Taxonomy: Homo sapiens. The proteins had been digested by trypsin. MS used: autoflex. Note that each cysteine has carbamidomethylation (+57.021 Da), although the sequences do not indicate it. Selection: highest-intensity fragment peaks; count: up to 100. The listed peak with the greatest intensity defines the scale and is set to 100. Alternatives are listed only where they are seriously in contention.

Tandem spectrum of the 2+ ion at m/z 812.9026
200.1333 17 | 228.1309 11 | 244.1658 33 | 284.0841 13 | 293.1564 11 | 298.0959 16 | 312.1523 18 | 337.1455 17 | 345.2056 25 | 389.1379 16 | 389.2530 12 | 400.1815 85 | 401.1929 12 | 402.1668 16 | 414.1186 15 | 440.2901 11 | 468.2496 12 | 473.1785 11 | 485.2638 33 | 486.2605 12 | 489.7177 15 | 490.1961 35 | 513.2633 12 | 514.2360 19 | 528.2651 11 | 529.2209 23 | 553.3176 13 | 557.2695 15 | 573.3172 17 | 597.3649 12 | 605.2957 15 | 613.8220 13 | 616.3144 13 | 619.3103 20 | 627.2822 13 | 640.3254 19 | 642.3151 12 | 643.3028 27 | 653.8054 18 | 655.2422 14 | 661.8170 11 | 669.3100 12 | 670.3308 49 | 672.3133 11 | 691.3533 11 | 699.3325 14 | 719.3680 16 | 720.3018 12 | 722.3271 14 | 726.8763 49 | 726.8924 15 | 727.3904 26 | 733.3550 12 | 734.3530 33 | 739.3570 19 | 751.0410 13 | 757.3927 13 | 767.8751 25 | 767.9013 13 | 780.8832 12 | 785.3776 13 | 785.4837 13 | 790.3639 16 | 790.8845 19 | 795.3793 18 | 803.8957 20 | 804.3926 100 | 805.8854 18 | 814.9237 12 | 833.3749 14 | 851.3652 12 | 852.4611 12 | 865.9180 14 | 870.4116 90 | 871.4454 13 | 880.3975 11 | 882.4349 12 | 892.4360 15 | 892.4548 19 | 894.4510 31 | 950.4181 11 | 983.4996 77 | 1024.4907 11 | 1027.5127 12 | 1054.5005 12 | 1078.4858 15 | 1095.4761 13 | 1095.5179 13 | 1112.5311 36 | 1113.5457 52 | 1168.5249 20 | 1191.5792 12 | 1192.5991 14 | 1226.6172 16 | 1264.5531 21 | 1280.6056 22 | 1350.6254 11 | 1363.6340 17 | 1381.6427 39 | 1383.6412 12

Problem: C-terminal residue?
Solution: Residue: lysine (K).

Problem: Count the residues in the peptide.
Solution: 14 amino acid residues.

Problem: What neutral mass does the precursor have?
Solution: Take the m/z, subtract 1.00728, multiply what remains by 2, and you get 1623.791 Da.

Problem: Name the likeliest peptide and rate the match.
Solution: GDLNLELHCDLTPK
How sure: 99%

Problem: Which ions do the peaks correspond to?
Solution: 244.1658 = y(2); 573.3172 = y(5); 733.3550 = y(6); 870.4116 = y(7); 983.4996 = y(8); 1112.5311 = y(9); 670.3308 = y(11)^2; 726.8763 = y(12)^2; 400.1815 = b(4); 513.2633 = b(5); 642.3151 = b(6); 892.4548 = b(8); 1280.6056 = b(11); 1381.6427 = b(12); 440.2901 = y(4)-H2O; 1095.5179 = y(9)-NH3; 661.8170 = y(11)-NH3^2; 1363.6340 = b(12)-H2O; 803.8957 = parent-H2O^2; 804.3926 = parent-NH3^2; 490.1961 = internal CDLT

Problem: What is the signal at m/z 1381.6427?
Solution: m/z 1381.6427 is labelled b(12), which refers to the first 12 residues (GDLNLELHCDLT), charge 1+.